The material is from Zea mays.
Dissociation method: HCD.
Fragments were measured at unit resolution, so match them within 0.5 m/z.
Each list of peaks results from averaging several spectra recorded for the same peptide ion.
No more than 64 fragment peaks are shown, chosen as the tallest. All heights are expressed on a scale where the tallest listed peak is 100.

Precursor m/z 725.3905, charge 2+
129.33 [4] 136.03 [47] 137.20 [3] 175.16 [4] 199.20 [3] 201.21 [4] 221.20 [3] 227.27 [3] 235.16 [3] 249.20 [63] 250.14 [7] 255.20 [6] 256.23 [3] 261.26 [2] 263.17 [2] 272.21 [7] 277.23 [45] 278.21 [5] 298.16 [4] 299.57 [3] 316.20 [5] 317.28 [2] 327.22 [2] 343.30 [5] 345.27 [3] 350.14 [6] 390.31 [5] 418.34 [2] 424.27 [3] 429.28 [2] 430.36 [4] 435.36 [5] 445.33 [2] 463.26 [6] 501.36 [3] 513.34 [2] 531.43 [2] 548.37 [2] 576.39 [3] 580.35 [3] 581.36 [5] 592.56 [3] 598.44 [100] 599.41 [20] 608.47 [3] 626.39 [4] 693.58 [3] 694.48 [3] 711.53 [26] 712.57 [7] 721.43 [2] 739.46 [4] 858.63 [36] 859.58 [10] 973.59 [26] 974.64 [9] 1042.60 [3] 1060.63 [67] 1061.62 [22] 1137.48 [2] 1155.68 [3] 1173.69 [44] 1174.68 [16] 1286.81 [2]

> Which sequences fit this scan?
YLLSDFLPASAPR
Posterior probability: 99%

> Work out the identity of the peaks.
y1 = 175.16, y2 = 272.21, y3 = 343.30, y4 = 430.36, y5 = 501.36, y6 = 598.44, y7 = 711.53, y8 = 858.63, y9 = 973.59, y10 = 1060.63, y11 = 1173.69, y12 = 1286.81, b2 = 277.23, b3 = 390.31, b6 = 739.46, y2-NH3 = 255.20, y6-H2O = 580.35, y6-NH3 = 581.36, y7-H2O = 693.58, y7-NH3 = 694.48, y10-H2O = 1042.60, y11-H2O = 1155.68, b6-H2O = 721.43, a2 = 249.20, y6 iso1 = 599.41, y7 iso1 = 712.57, y8 iso1 = 859.58, y9 iso1 = 974.64, y10 iso1 = 1061.62, y11 iso1 = 1174.68

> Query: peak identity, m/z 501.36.
m/z 501.36 is y5: the last 5 residues (ASAPR), charge 1+.